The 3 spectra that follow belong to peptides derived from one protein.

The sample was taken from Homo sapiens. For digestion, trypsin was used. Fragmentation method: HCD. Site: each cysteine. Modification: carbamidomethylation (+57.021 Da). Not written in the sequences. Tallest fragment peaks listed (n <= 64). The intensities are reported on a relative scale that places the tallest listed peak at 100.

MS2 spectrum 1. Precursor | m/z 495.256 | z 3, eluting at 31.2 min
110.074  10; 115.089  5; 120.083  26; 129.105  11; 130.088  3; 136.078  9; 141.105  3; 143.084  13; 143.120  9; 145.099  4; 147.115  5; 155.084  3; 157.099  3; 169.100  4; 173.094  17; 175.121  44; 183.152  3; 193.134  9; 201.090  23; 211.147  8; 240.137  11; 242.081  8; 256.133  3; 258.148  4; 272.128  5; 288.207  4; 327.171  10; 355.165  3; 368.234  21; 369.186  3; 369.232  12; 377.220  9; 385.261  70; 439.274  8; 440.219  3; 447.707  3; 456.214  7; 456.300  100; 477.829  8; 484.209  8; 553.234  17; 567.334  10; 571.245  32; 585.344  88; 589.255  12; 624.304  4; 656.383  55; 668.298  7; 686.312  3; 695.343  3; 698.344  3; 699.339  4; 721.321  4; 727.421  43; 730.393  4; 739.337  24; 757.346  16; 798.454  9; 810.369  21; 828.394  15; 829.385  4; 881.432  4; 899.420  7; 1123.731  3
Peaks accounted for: 175.12 -> y1 +R | 288.21 -> y2 +L | 385.26 -> y3 +P | 193.13 -> y3²⁺ | 456.30 -> y4 +A | 585.34 -> y5 +E | 656.38 -> y6 +A | 727.42 -> y7 +A | 798.45 -> y8 +A | 589.26 -> b6 | 686.31 -> b7 +P | 757.35 -> b8 +A | 828.39 -> b9 +A | 899.42 -> b10 +A | 368.23 -> y3-NH3 | 439.27 -> y4-NH3 | 567.33 -> y5-H2O | 242.08 -> b3-H2O | 355.17 -> b4-H2O | 484.21 -> b5-H2O | 571.25 -> b6-H2O | 668.30 -> b7-H2O | 739.34 -> b8-H2O | 810.37 -> b9-H2O | 115.09 -> internal AA-CO | 141.11 -> internal PA-CO | 143.08 -> internal AA | 169.10 -> internal PA | 173.09 -> internal AE-CO | 183.15 -> internal PL-CO | 201.09 -> internal AE | 211.15 -> internal PL | 240.14 -> internal PAA | 256.13 -> internal SPA | 258.15 -> internal SGL | 272.13 -> internal AAE | 327.17 -> internal SPAA | 440.22 -> internal PAAAE
Sequence: DSGLESPAAAEAPLR, almost certain

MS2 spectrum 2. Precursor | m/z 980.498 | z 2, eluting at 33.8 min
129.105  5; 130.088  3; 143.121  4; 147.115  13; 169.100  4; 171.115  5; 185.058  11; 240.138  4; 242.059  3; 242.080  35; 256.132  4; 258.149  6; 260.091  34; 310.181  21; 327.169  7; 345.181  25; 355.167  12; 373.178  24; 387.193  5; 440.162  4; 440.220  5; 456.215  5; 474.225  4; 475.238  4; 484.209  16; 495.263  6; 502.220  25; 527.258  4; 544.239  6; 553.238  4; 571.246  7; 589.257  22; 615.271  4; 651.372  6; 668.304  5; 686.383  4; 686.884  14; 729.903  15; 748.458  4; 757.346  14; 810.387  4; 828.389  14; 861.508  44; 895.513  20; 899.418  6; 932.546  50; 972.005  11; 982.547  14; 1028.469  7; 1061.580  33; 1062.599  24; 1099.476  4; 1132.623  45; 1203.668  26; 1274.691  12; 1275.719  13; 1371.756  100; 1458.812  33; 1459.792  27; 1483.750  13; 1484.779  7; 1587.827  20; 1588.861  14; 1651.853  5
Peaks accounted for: 147.12 -> y1 +K | 310.18 -> y2 +Y | 495.26 -> y4 +GQ | 651.37 -> y5 +R | 861.51 -> y7 +PL | 932.55 -> y8 +A | 1061.58 -> y9 +E | 1132.62 -> y10 +A | 1203.67 -> y11 +A | 1274.69 -> y12 +A | 1371.76 -> y13 +P | 686.38 -> y13²⁺ | 1458.81 -> y14 +S | 729.90 -> y14²⁺ | 1587.83 -> y15 +E | 260.09 -> b3 +DSG | 373.18 -> b4 +L | 502.22 -> b5 +E | 589.26 -> b6 +S | 757.35 -> b8 +PA | 828.39 -> b9 +A | 899.42 -> b10 +A | 1028.47 -> b11 +E | 129.11 -> y1-H2O | 130.09 -> y1-NH3 | 185.06 -> b2-H2O | 242.08 -> b3-H2O | 355.17 -> b4-H2O | 484.21 -> b5-H2O | 571.25 -> b6-H2O | 668.30 -> b7-H2O | 810.39 -> b9-H2O | 345.18 -> a4 | 474.23 -> a5 | 972.01 -> precursor-NH3²⁺ | 143.12 -> internal GL-CO | 169.10 -> internal PA | 171.12 -> internal GL | 240.14 -> internal PAA | 256.13 -> internal SPA | 258.15 -> internal SGL | 327.17 -> internal SPAA | 387.19 -> internal SGLE | 440.22 -> internal PAAAE
Sequence: DSGLESPAAAEAPLRGQYK, almost certain

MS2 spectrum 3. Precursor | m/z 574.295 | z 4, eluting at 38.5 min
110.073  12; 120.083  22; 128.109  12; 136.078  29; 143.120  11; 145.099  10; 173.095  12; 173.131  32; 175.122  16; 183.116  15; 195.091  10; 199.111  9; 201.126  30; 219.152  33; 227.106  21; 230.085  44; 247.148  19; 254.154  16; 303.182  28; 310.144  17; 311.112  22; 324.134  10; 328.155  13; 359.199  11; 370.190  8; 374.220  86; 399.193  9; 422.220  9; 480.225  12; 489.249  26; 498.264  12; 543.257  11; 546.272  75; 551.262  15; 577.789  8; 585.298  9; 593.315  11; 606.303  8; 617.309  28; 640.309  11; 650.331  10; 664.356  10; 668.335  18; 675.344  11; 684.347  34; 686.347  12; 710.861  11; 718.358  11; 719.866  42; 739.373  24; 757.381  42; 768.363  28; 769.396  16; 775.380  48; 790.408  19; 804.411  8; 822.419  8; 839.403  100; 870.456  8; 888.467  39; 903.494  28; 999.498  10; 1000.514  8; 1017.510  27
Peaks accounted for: 175.12 -> y1 +R | 303.18 -> y3 +GA | 374.22 -> y4 +A | 489.25 -> y5 +D | 546.27 -> y6 +G | 617.31 -> y7 +A | 718.36 -> y8 +T | 775.38 -> y9 +G | 888.47 -> y10 +L | 1017.51 -> y11 +E | 577.79 -> y12²⁺ +H | 606.30 -> y13²⁺ +G | 684.35 -> y15²⁺ +GV | 719.87 -> y16²⁺ +A | 769.40 -> y17²⁺ +V | 201.13 -> b2 +VT | 359.20 -> b4 +AS | 585.30 -> b6 +PE | 686.35 -> b7 +T | 757.38 -> b8 +A | 870.46 -> y10-H2O | 999.50 -> y11-H2O | 675.34 -> y15-H2O²⁺ | 710.86 -> y16-H2O²⁺ | 183.12 -> b2-H2O | 254.15 -> b3-H2O | 668.34 -> b7-H2O | 739.37 -> b8-H2O | 173.13 -> a2 | 145.10 -> internal TA-CO | 173.10 -> internal TA | 195.09 -> internal GH | 199.11 -> internal PE-CO | 227.11 -> internal PE | 310.14 -> internal PET-H2O | 324.13 -> internal GHE | 328.16 -> internal PET | 399.19 -> internal PETA | 498.26 -> internal PETAV | 110.07 -> H immonium
Sequence: VTASPETAVAGVGHELGTAGDAGAR, almost certain

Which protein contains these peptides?
Ubiquitin carboxyl-terminal hydrolase MINDY-2 (MINDY2, Q8NBR6).

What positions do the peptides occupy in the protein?
DSGLESPAAAEAPLR (89-103), DSGLESPAAAEAPLRGQYK (89-107), VTASPETAVAGVGHELGTAGDAGAR (108-132).

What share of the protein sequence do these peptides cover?
covered=44; length=621 residues; coverage=7%